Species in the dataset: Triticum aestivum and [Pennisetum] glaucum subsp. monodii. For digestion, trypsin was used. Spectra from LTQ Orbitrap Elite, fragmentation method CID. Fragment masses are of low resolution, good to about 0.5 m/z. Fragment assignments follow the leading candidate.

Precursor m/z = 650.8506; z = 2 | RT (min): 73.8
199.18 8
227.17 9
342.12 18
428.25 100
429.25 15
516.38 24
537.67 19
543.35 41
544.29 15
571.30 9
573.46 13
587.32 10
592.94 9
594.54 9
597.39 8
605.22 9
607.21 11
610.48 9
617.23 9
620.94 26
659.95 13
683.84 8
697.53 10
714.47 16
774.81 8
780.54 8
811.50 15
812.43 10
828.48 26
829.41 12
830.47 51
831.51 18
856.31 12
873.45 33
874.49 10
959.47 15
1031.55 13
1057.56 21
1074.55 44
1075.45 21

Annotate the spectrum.
y4 (428.25); y5 +D (543.35); y6 +K[Carbamyl] (714.47); y7 +N (828.48); y8 +M (959.47); y9 +D (1074.55); y10^2+ +L (594.54); b2 +IL (227.17); b3 +D (342.12); b5 +MN (587.32); b7 +K[Carbamyl]D (873.45); y7-17 (811.50); y9-17 (1057.56); b7-17 (856.31); a2 (199.18); y4 iso1 (429.25); y5 iso1 (544.29); y7-17 iso1 (812.43); y7 iso1 (829.41); b7 iso1 (874.49); y9 iso1 (1075.45)

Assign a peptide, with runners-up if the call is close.
ILDMNK[Carbamyl]DPALK [0.90]

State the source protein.
Lipoxygenase (CFC21_060313, A0A9R1KFG8, Triticum aestivum), residues 829 to 839; the same sequence is also encoded elsewhere (other genes: 4).

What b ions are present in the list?
b2, b3, b5 and b7.